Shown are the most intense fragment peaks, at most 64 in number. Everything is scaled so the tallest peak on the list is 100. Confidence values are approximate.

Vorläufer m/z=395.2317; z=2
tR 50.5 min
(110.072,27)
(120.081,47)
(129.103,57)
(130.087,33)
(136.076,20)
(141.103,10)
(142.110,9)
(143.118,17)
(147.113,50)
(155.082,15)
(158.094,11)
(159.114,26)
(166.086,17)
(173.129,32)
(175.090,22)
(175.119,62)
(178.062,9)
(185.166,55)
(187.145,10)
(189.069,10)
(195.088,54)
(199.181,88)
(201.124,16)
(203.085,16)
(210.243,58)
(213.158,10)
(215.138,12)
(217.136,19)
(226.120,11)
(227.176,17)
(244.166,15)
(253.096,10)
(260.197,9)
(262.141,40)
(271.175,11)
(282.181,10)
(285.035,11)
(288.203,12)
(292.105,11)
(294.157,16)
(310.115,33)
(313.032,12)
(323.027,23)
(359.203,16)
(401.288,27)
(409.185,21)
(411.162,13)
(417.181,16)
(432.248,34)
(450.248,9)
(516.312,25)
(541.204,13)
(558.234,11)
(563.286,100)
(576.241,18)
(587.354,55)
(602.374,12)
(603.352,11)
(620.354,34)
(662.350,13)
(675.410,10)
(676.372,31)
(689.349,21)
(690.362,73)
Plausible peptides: {"IIMGLDK": "98%"}
Modified residues: none | Formula: C35H64N8O10S | Theoretical neutral mass: 788.4466 Da | Precursor error: +2.8 ppm | Matched intensity: 29% | Bonds covered: 5 of 6 | Species: Homo sapiens
Labelled peaks: 129.103 (y1-H2O), 130.087 (y1-NH3), 147.113 (y1), 199.181 (a2), 227.176 (b2), 262.141 (y2), 417.181 (int MGLD), 432.248 (y4), 563.286 (y5), 676.372 (y6)

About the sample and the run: The specimen is from Homo sapiens. Protease for the digest: trypsin. These are HCD spectra acquired on LTQ Orbitrap.